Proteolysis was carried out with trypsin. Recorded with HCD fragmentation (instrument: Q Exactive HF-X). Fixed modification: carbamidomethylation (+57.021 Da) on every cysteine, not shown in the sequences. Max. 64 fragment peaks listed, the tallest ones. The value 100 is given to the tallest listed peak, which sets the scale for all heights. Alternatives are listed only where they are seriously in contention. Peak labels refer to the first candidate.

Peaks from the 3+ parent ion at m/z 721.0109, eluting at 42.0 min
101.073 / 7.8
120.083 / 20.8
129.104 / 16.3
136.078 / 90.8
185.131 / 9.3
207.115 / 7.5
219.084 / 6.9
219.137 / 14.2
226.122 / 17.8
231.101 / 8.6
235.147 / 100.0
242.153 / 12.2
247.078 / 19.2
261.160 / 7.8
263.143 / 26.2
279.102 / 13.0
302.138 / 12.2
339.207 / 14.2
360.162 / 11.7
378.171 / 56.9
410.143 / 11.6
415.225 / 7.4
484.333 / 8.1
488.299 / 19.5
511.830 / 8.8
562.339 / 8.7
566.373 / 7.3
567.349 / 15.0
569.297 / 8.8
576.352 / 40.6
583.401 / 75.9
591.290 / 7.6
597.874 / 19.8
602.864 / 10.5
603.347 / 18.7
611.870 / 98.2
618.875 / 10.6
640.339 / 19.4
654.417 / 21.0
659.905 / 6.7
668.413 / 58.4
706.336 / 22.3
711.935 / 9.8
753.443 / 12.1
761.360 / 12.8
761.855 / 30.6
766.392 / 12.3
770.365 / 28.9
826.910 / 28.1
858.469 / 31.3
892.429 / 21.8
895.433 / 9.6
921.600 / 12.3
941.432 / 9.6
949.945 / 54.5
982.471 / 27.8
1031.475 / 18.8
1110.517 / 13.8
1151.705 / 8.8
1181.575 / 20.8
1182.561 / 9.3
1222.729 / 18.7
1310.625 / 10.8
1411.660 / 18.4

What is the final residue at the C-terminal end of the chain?
K = lysine.

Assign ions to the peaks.
y4 = 488.299, y6 = 766.392, y7 = 895.433, y8 = 982.471, y10 = 1181.575, y10 2+ = 591.290, y11 = 1310.625, y12 = 1411.660, y12 2+ = 706.336, y13 2+ = 770.365, y14 2+ = 826.910, y15 2+ = 892.429, y16 2+ = 949.945, y17 2+ = 1031.475, b2 = 263.143, b3 = 378.171, y1-H2O = 129.104, y13-H2O 2+ = 761.360, y13-NH3 2+ = 761.855, y16-NH3 2+ = 941.432, b3-H2O = 360.162, a2 = 235.147, int(DM-CO) = 219.084, int(TE) = 231.101, int(LQ) = 242.153, int(DM) = 247.078, int(YD) = 279.102, int(TEA) = 302.138, int(YDM) = 410.143, immonium Q = 101.073, immonium Y = 136.078

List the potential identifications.
VYDMLQTEAQSEYDANRK
Assignment confidence: 99%